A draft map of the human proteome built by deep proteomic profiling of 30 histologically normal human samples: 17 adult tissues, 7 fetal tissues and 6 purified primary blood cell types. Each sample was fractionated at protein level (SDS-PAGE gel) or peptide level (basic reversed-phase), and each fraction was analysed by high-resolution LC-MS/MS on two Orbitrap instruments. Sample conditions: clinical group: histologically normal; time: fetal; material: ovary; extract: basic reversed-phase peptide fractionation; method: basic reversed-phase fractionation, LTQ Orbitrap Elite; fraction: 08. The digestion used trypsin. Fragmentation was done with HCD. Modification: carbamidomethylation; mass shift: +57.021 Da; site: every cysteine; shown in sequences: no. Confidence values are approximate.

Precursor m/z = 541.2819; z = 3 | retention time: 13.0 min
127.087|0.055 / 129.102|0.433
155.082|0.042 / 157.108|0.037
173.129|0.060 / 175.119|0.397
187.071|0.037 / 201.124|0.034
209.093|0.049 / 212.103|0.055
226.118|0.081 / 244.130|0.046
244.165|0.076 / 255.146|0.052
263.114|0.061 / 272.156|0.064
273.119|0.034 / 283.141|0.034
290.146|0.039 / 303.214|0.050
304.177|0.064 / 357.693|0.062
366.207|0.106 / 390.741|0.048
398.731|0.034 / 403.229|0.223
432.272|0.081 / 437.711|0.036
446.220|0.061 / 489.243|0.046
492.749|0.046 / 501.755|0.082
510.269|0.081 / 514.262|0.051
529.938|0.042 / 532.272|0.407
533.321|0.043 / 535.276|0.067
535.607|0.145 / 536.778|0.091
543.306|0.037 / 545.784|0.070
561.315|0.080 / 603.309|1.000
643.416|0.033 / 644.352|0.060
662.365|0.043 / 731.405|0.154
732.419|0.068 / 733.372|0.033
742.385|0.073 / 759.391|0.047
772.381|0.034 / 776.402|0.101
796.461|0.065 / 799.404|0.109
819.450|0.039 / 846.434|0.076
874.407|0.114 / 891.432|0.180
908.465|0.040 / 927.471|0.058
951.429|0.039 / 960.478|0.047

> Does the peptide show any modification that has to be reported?
No.

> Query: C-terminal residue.
Arginine, written R.

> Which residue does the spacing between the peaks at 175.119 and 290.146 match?
The gap comes to 115.027. The residue that fits is aspartate (D), residue mass 115.027.

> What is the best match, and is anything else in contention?
RFKETNDKAELDR - near certain, 99%

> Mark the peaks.
603.309 y5, 532.272 y4, 175.119 y1, 403.229 y3, 891.432 b7, 731.405 y6, 535.607 prec-NH3+++, 874.407 b7-NH3, 366.207 y6++, 776.402 b6, 536.778 b9-H2O++, 501.755 b8-NH3++, 510.269 b8++, 432.272 b3, 561.315 b4, 846.434 y7, 545.784 b9++, 535.276 prec-H2O+++, 272.156 b4-H2O++, 304.177 b2, 357.693 y6-NH3++, 446.220 b7++, 644.352 b5-H2O, 514.262 y4-H2O, 960.478 y8, 244.130 internal-DK, 533.321 a4, 662.365 b5, 290.146 y2, 157.108 y1-H2O, 543.306 b4-H2O, 437.711 b7-NH3++, 273.119 y2-NH3, 733.372 y12++

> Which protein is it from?
Protein Red (IK, Q13123), residues 518 to 530.

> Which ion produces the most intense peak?
Peak at m/z 603.309, assigned y5: the last 5 residues (AELDR), charge 1+.

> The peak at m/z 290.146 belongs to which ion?
The peak at m/z 290.146 is the ion y2, which here means the last 2 residues (DR), charge 1+.

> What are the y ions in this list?
y1, y2, y3, y4, y5, y6, y7, y8 and y12.